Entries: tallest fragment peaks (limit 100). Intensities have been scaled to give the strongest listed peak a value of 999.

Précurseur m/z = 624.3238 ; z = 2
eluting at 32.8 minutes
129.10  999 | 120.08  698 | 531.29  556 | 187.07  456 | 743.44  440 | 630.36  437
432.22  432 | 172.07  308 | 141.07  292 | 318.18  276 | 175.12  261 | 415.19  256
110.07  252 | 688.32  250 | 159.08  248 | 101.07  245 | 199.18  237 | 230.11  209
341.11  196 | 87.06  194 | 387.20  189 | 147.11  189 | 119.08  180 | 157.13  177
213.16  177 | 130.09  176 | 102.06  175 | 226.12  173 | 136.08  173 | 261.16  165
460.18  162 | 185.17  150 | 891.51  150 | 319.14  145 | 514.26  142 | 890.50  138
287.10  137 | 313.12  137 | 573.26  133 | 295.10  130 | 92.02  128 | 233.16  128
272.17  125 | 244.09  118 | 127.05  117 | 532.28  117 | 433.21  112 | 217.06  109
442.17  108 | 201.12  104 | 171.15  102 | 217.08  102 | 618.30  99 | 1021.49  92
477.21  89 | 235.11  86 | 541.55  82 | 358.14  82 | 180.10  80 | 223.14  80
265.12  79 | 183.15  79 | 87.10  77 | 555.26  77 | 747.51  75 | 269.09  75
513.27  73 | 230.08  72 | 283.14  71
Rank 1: ADGNFLVVNGNK
Posterior probability: 99%
Other candidates: none
Modified residues: none
Chemical formula: C54H86N16O18
Cleavages seen: 10 of 11
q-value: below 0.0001
Protein: Glyceraldehyde-3-phosphate dehydrogenase (LOC103516640, A0A1S4EKC4)
Peaks accounted for: 87.06 [N immonium] | 120.08 [F immonium] | 129.10 [y1-H2O] | 130.09 [y1-NH3] | 147.11 [y1] | 159.08 [a2] | 187.07 [b2] | 244.09 [b3] | 261.16 [y2] | 287.10 [internal DGN] | 318.18 [y3] | 319.14 [internal GNF] | 341.11 [b4-NH3] | 358.14 [b4] | 415.19 [y4-NH3] | 432.22 [y4] | 514.26 [y5-NH3] | 531.29 [y5] | 630.36 [y6] | 743.44 [y7] | 890.50 [y8] | 891.51 [y8 iso1]

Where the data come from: Sampled organism(s): Diaphorina citri. Proteins were proteolysed with trypsin. Acquisition was done on Q Exactive.